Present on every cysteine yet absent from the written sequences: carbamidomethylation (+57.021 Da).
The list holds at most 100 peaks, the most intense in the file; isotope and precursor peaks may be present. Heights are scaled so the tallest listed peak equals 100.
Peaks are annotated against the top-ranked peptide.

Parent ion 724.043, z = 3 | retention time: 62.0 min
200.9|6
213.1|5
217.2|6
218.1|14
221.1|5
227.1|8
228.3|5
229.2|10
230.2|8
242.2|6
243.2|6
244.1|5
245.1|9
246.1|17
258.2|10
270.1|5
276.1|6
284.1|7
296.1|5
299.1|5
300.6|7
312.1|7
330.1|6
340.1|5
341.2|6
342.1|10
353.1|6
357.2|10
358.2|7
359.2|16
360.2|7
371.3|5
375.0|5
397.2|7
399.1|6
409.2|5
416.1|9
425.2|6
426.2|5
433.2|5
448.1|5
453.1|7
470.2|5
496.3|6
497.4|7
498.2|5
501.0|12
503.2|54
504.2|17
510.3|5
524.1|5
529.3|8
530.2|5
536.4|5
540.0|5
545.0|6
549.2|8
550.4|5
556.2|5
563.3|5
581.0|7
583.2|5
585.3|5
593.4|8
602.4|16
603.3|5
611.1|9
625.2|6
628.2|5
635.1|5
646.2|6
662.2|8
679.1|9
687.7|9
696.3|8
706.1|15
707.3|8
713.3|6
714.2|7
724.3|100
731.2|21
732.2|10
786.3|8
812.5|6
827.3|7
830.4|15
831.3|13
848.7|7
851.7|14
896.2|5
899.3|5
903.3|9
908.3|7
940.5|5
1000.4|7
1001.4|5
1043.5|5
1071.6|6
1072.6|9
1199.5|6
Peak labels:
- 503.2: y4
- 602.4: y5
- 731.2: y6
- 830.4: y7
- 1071.6: y10
- 536.4: y10 2+
- 359.2: b3
- 416.1: b4
- 529.3: b5
- 628.2: b6
- 903.3: b8
- 218.1: a2
- 229.2: y2-NH3 or b2-NH3
- 246.1: y2 or b2
- 501.0: y9 2+ or b9 2+
- 504.2: y4 13C
- 603.3: y5 13C
- 732.2: y6 13C
Best match: NMLGLVCDPVAGLVEVPCVK
Probability correct: 99%
Chemical formula: C94H160N24O28S3; Calculated mass: 2169.0996 Da; Matched intensity: 28%; Backbone bonds with an ion: 10 of 19; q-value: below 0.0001; Measured neutral mass: 2169.107 Da; Order taken from the database: N1-L3, C7-D8, P9-V10, A11-L13, P17-K20

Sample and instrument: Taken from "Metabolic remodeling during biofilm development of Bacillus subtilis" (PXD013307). The sample derives from Bacillus subtilis subsp. subtilis NCIB 3610 = ATCC 6051 = DSM 10. Recorded for this sample: strain: NCIB 3610; material: pellicle biofilm cells; time: 28 h. Cleaved with trypsin. Ion dissociation was performed by HCD. Low-resolution MS/MS; allow 0.5 m/z on fragment masses.